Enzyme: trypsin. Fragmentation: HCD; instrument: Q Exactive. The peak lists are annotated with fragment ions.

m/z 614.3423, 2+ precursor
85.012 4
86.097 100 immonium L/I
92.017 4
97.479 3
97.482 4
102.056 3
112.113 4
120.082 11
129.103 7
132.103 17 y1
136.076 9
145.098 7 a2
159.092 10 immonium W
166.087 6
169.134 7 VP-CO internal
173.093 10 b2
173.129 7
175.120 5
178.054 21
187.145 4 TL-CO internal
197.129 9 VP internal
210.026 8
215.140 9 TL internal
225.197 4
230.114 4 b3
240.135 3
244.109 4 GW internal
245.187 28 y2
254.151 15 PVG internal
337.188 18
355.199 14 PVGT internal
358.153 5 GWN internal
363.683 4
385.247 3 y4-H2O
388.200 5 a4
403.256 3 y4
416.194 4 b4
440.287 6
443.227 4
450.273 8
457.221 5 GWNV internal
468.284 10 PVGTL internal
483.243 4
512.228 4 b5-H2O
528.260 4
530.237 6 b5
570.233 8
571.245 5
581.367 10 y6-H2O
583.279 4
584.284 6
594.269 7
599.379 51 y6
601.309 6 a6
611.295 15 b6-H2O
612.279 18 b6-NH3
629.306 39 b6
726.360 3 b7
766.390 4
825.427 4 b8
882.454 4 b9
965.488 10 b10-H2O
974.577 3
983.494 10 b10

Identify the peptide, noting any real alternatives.
TAGWNVPVGTLL
Probability: 0.99
Runners-up: -

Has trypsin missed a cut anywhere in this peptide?
No.

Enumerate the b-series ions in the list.
b2, b3, b4, b5, b6, b7, b8, b9 and b10.